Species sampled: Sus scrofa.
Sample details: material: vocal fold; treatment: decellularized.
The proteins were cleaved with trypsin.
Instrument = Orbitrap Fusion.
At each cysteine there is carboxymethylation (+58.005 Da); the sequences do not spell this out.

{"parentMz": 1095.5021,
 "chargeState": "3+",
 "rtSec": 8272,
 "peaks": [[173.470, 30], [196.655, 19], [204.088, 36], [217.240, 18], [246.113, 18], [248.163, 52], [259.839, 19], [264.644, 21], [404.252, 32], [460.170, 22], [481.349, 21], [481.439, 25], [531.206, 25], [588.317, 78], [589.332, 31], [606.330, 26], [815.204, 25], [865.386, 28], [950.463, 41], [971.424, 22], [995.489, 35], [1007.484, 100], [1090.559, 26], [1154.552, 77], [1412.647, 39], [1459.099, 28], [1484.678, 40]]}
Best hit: SGTIFDNFLITNDEAYAEEFGNETW(+15.99)GVTK
Reliability: about even, 40%
Runners-up: anything else [about even, 60%]
Measured neutral mass: 3283.484 Da
Interpreted peaks: 246.113 = b3 | 248.163 = y2 | 404.252 = y4 | 460.170 = internal TNDE | 588.317 = y5-18 | 606.330 = y5 | 865.386 = b8-17 | 950.463 = y8 | 995.489 = b9 | 1007.484 = y9 | 1090.559 = b10-18 | 1154.552 = y10 | 1412.647 = y12